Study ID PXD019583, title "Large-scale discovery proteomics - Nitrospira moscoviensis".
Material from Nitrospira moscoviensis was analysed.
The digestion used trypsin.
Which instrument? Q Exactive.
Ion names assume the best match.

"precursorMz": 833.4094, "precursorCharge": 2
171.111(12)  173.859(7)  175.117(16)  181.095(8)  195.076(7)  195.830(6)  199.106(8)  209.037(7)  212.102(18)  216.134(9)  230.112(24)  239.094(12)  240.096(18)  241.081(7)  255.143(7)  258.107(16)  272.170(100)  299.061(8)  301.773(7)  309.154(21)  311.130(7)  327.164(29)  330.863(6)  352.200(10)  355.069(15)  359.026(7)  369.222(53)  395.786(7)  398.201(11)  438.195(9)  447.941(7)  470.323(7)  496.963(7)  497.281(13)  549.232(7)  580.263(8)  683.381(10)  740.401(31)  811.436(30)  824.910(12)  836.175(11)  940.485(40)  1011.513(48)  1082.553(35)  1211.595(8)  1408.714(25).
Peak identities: 175.117 y1 +R, 272.170 y2 +P, 369.222 y3 +P, 497.281 y4 +Q, 683.381 y6 +SV, 740.401 y7 +G, 811.436 y8 +A, 940.485 y9 +E, 1011.513 y10 +A, 1082.553 y11 +A, 1408.714 y14 +PTQ, 258.107 b2 +QE, 255.143 y2-NH3, 352.200 y3-NH3, 240.096 b2-H2O, 241.081 b2-NH3, 438.195 b4-H2O, 230.112 a2, 327.164 a3, 171.111 internal PT-CO, 181.095 internal PT-H2O, 199.106 internal PT, 398.201 internal PTQA
Sequences that fit:
#1 QEPTQAAEAGSVQPPR [99%]
Elemental formula: C69H112N22O26; Precursor error: -4.5 ppm; Intensity explained: 73%; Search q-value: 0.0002; Taxon: Nitrospira moscoviensis; Order taken from the database: Q1-E2, P3-Q5, S11-V12